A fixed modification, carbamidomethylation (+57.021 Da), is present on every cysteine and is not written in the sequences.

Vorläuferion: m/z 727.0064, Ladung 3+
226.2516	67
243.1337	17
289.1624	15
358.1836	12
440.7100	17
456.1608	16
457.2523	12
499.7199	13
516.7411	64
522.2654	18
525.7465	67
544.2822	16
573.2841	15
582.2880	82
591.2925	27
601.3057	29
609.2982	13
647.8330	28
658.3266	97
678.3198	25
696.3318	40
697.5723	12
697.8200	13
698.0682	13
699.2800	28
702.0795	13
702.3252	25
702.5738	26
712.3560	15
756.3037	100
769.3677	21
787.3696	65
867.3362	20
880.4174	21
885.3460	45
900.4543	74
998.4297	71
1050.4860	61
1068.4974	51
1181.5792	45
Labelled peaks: y2 (289.1624) | y3 (456.1608) | y6 (699.2800) | y7 (756.3037) | y8 (885.3460) | y9 (998.4297) | y9++ (499.7199) | b5 (522.2654) | b6 (609.2982) | b7 (696.3318) | b9 (880.4174) | b9++ (440.7100) | b11 (1068.4974) | b12 (1181.5792) | b12++ (591.2925) | b13++ (647.8330) | b14++ (712.3560) | b16++ (769.3677) | y3-H3PO4 (358.1836) | y4-H3PO4 (457.2523) | y5-H3PO4 (544.2822) | y6-H3PO4 (601.3057) | y7-H3PO4 (658.3266) | y8-H3PO4 (787.3696) | y8-H2O (867.3362) | y9-H3PO4 (900.4543) | b7-H2O (678.3198) | b11-H2O (1050.4860) | b11-H2O++ (525.7465) | b12-H2O++ (582.2880) | internal LE (243.1337)
Leading candidate: HEGVVSSPSSTILEGGSVS[+79.9663]NR
Confidence: 0.99
Next best: none close
Theoretical neutral mass: 2177.9954 Da
Precursor error: +0.9 ppm
Share of listed intensity explained: 82%
Bonds covered: 12 of 20
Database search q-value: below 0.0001
Precursor neutral mass: 2177.997 Da
Order not shown by the fragments: H1-V5, P8-S9, S10-T11, S17-V18, N20-R21

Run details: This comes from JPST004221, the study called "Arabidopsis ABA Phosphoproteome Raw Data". The specimen is from Arabidopsis thaliana. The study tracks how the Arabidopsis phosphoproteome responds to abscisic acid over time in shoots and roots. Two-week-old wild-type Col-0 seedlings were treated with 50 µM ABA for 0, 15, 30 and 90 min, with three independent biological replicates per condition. Sample details: strain: Col-0; genotype: wild type; material: root; treatment: abscisic acid (ABA); dose: 50 µM; time: 0 min; extract: phosphopeptide enrichment (HAMMOC). Peptides were produced with trypsin as the protease. The instrument was Q Exactive, and the fragmentation method was HCD.